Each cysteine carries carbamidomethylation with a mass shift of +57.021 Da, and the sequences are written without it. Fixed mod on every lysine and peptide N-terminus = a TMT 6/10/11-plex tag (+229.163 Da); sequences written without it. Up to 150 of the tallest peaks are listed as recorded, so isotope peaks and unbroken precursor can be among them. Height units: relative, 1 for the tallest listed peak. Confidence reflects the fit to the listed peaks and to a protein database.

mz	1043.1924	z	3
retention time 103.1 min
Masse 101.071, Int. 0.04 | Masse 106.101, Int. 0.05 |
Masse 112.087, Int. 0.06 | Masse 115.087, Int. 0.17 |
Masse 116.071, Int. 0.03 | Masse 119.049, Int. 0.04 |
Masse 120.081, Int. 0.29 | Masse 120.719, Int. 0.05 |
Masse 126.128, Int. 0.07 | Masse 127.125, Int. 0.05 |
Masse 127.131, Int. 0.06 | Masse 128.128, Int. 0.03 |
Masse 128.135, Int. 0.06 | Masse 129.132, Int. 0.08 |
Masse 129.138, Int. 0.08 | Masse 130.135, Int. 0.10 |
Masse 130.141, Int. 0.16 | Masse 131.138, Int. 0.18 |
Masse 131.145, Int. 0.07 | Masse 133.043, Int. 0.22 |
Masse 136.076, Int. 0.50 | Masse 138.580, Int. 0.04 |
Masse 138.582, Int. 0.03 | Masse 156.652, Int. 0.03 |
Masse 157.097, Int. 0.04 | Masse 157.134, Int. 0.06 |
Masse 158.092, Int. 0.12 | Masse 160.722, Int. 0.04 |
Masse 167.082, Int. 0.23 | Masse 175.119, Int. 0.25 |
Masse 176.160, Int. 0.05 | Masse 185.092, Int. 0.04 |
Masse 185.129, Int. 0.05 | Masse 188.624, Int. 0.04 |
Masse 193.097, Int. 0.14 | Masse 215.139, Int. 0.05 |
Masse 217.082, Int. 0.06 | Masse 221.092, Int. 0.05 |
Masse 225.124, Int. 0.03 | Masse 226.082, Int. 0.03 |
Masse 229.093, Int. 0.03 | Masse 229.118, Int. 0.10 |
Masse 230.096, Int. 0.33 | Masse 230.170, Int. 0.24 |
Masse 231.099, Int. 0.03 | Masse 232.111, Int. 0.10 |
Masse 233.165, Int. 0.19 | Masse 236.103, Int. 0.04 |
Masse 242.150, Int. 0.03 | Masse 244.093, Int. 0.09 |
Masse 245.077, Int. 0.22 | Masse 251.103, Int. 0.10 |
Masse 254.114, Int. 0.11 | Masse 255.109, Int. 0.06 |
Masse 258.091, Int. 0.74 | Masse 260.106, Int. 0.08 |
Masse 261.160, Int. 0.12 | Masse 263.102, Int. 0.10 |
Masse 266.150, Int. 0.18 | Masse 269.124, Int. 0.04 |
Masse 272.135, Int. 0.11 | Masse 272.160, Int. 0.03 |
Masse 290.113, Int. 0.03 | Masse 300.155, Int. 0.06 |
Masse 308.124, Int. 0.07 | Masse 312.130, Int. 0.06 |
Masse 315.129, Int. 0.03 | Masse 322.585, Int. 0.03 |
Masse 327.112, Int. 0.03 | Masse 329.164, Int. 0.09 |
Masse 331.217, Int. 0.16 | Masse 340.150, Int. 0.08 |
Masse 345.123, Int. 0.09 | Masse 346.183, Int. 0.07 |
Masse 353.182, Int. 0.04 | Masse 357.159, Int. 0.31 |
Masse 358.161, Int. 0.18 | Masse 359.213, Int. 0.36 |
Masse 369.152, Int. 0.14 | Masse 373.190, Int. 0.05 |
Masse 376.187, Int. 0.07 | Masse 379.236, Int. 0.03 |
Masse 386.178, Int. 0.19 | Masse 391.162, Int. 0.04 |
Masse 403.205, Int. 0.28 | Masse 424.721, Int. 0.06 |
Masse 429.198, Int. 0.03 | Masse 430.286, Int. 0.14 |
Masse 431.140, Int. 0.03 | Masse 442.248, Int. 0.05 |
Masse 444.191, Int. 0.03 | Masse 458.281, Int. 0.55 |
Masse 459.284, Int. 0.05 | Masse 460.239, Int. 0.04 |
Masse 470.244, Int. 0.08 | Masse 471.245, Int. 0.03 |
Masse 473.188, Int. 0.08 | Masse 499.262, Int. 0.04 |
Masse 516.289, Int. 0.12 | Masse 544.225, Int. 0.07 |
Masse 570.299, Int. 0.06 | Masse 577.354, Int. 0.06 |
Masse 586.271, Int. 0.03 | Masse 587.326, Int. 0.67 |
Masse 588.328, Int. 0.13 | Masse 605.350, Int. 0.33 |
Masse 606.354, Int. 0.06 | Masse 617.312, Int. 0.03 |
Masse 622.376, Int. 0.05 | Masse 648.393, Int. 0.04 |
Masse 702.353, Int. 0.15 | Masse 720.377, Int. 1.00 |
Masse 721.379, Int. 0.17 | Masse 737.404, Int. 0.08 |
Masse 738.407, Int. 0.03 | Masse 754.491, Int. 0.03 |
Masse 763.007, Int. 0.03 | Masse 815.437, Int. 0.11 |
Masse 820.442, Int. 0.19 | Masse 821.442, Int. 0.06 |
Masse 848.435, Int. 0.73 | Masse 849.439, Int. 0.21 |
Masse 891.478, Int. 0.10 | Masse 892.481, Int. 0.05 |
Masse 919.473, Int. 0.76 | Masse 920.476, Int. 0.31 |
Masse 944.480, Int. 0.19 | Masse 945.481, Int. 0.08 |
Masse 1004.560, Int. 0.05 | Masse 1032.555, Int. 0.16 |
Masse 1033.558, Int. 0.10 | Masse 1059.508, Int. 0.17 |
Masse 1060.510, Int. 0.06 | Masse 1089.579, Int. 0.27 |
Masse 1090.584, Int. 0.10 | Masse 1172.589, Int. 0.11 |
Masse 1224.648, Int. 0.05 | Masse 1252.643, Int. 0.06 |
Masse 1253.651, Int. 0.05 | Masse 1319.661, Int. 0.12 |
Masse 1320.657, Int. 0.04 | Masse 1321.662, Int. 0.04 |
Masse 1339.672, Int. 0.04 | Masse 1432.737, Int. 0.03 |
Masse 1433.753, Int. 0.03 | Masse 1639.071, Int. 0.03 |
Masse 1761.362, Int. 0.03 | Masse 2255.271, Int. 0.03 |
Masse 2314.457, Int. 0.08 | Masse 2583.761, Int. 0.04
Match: EVFDQAIGYSPCVLFIDEIDAIGGNR [0.99]
PTMs: only the fixed ones; Share of listed intensity explained: 87%; Bond coverage: 22 of 25; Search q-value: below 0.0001
Peak labels: 101.071 -> immonium Q, 112.087 -> immonium R-17, 120.081 -> immonium F, 126.128 -> reporter ion, 127.125 -> reporter ion, 127.131 -> reporter ion, 128.128 -> reporter ion, 128.135 -> reporter ion, 129.132 -> reporter ion, 129.138 -> reporter ion, 130.135 -> reporter ion, 130.141 -> reporter ion, 131.138 -> reporter ion, 131.145 -> reporter ion, 133.043 -> immonium C(cam), 136.076 -> immonium Y, 157.097 -> internal SP-28, 157.134 -> internal AI-28, 158.092 -> y1-17, 167.082 -> internal SP-18, 175.119 -> y1, 185.092 -> internal SP, 185.129 -> internal AI, 193.097 -> internal GY-28, 217.082 -> internal DE-28, 221.092 -> internal GY, 229.093 -> internal GGN, 229.118 -> internal ID, 230.096 -> internal PC-28, 230.170 -> cleaved tag, 231.099 -> internal PC-28 13C, 232.111 -> internal CV-28, 233.165 -> internal LF-28, 242.150 -> internal AIG, 244.093 -> internal DQ, 245.077 -> internal DE, 251.103 -> internal YS, 258.091 -> internal PC, 260.106 -> internal CV, 261.160 -> internal LF, 263.102 -> internal FD, 272.135 -> y2-17, 290.113 -> internal GYS-18, 300.155 -> internal IDA, 308.124 -> internal GYS, 315.129 -> internal DQA, 327.112 -> internal SPC-18, 331.217 -> a1, 340.150 -> internal IDE-18, 345.123 -> internal SPC, 346.183 -> y3, 357.159 -> internal PCV, 358.161 -> internal IDE, 359.213 -> b1, 373.190 -> internal CVL, 376.187 -> internal FID, 386.178 -> y4-17, 391.162 -> internal FDQ, 403.205 -> y4, 429.198 -> internal EIDA, 430.286 -> a2, 444.191 -> internal SPCV, 458.281 -> b2, 459.284 -> b2 13C, 470.244 -> internal PCVL, 471.245 -> internal IDEI, 473.188 -> internal DEID, 499.262 -> y5-17, 516.289 -> y5, 570.299 -> y6-17, 577.354 -> a3, 587.326 -> y6, 588.328 -> y6 13C, 605.350 -> b3, 606.354 -> b3 13C, 617.312 -> internal PCVLF, 702.353 -> y7, 720.377 -> b4, 721.379 -> b4 13C, 815.437 -> y8, 820.442 -> a5, 821.442 -> a5 13C, 848.435 -> b5, 849.439 -> b5 13C, 891.478 -> a6, 892.481 -> a6 13C, 919.473 -> b6, 920.476 -> b6 13C, 944.480 -> y9, 945.481 -> y9 13C, 1004.560 -> a7, 1032.555 -> b7, 1033.558 -> b7 13C, 1059.508 -> y10, 1060.510 -> y10 13C, 1089.579 -> b8, 1090.584 -> b8 13C, 1172.589 -> y11, 1224.648 -> a9, 1252.643 -> b9, 1253.651 -> b9 13C, 1319.661 -> y12, 1320.657 -> y12 13C, 1321.662 -> y12 13C2, 1339.672 -> b10, 1432.737 -> y13

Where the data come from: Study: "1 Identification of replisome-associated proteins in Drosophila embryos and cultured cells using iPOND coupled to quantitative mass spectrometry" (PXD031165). Source species: Drosophila melanogaster. Experimental condition: material: whole embryos; time: 3-5 h after egg laying (post-MZT); extract: iPOND streptavidin pull-down of EdU-labelled nascent chromatin; multiplexed conditions: EdU pulse and thymidine chase replicates. Digestion was done with trypsin. Ion dissociation was performed by HCD.